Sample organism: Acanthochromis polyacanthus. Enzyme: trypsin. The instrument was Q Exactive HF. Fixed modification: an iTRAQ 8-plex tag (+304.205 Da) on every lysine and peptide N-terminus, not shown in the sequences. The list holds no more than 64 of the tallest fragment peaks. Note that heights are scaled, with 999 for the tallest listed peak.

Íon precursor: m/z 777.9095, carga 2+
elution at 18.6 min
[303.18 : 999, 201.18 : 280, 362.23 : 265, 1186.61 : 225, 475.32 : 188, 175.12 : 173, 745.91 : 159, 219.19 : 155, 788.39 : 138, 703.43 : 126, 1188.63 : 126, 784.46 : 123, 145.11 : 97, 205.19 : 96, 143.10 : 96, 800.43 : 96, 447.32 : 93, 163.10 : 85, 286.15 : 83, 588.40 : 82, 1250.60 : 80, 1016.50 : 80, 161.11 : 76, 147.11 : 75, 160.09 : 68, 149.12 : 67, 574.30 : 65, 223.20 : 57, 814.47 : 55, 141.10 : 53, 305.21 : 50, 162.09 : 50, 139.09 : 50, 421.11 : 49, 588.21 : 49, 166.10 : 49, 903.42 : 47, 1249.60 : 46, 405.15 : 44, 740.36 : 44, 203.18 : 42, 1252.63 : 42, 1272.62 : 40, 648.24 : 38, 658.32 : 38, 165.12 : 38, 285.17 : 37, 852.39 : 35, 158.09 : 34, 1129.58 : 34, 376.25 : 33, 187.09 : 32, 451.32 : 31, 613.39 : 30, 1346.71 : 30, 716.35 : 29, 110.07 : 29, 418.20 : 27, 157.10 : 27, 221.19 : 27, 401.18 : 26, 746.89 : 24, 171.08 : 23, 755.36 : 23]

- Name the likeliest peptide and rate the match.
  GIIDSTM[+15.9949]VDQR - confident, 99%

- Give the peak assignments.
  175.12 -> y1; 303.18 -> y2; 418.20 -> y3; 852.39 -> y7; 362.23 -> b1; 475.32 -> b2; 588.40 -> b3; 703.43 -> b4; 1252.63 -> b9; 158.09 -> y1-NH3; 285.17 -> y2-H2O; 286.15 -> y2-NH3; 401.18 -> y3-NH3; 788.39 -> y7-CH4SO; 903.42 -> y8-CH4SO; 1016.50 -> y9-CH4SO; 1129.58 -> y10-CH4SO; 1188.63 -> b9-CH4SO; 447.32 -> a2; 745.91 -> precursor-CH4SO 2+; 305.21 -> cleaved tag

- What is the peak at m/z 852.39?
  m/z 852.39 is labelled y7, which refers to the last 7 residues (STMVDQR), charge 1+.